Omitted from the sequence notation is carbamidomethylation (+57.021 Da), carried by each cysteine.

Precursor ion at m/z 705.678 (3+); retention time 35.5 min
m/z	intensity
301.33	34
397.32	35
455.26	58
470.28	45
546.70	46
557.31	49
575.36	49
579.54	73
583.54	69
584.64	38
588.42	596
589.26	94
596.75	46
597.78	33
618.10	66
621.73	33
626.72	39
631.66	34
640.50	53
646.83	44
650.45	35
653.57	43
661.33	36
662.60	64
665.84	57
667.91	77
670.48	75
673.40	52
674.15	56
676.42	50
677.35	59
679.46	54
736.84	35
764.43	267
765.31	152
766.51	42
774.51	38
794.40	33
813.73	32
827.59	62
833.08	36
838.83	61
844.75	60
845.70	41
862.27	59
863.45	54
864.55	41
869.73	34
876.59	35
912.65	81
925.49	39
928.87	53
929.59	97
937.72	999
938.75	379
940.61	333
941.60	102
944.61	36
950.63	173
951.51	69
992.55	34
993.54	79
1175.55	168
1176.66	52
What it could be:
1. LKPDNQPFPQSVSESCPGK - 99%
Modified residues: only the fixed ones
Elemental formula: C91H143N25O31S
Intensity explained: 56%
From protein: Histidine-rich glycoprotein (HRG, P04196)
Protein positions: 489-507
Peptide ends: one end was not made by the enzyme
Order not shown by the fragments: L1-K2, P3-N5, Q6-P7, P9-Q10, S11-V12, E14-C16, P17-K19
Annotation: y3+ = 301.33, y6+ = 677.35, y7+ = 764.43, y9+ = 950.63, y11+ = 1175.55, y11++ = 588.42, y14++ = 774.51, y17++ = 937.72, b7++ = 397.32, b8+ = 940.61, b10++ = 583.54, b12++ = 676.42, b6-NH3+ = 679.46, a8+ = 912.65, y7+ 13C = 765.31, b8+ 13C = 941.60, y9+ 13C = 951.51, y11+ 13C = 1176.66

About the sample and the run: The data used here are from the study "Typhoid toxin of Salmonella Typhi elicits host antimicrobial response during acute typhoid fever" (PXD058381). The sample under study is from Homo sapiens. Protease: trypsin. Acquisition: CID on LTQ Orbitrap Elite. Expect fragment mass errors of up to 0.5 m/z.